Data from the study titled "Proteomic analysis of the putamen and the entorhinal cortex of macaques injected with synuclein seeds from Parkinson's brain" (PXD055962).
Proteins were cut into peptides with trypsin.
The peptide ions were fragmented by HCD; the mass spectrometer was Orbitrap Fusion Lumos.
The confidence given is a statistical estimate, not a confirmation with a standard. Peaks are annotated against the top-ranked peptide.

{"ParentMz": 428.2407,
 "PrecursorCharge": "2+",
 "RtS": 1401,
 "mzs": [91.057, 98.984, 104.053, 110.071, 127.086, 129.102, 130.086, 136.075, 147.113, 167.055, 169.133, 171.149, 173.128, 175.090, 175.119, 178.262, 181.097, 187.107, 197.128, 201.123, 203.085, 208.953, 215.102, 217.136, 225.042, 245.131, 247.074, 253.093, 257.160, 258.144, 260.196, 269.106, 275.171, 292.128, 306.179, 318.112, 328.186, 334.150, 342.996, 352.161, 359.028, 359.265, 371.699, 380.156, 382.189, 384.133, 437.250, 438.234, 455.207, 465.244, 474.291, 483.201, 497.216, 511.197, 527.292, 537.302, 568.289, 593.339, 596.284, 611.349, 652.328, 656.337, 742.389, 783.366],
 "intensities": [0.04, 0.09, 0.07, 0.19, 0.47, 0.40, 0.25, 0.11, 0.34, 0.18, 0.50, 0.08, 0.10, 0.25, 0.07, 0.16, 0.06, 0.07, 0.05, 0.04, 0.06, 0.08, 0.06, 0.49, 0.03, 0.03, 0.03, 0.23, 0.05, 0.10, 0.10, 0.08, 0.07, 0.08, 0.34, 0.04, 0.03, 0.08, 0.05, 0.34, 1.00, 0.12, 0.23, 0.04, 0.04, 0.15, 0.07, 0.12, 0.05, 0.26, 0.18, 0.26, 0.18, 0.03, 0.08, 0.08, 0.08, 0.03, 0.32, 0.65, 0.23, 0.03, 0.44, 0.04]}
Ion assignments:
ion	m/z
y1 +K	147.113
y2 +I	260.196
y3 +V	359.265
y4 +D	474.291
y5 +H	611.349
y5^2	306.179
y6 +M	742.389
y6^2	371.699
b2 +IM	245.131
b3 +H	382.189
b4 +D	497.216
b5 +V	596.284
y1-H2O	129.102
y1-NH3	130.086
y5-H2O	593.339
a2	217.136
a5	568.289
int(DVI)	328.186
int(HDV)	352.161
int(MHD)	384.133
int(HDVI)	465.244
int(MHDV)	483.201
imm M	104.053
imm H	110.071
Call: IMHDVIK
Confidence: 99%
Lower-ranked matches: nothing close
Formula: C38H66N10O10S
Monoisotopic mass: 854.4684 Da
Precursor mass error: -1.8 ppm
Share of listed intensity explained: 52%
Backbone bonds with an ion: 6 of 6
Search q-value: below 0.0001
Residues whose order the peaks leave open: none
Likely interfering peptide: AMDVYQK, 2+, precursor 427.71. Ions: b2 203.085, y2 275.171, b3 318.112, y3 438.234, y4 537.302, y5 652.328, y6 783.366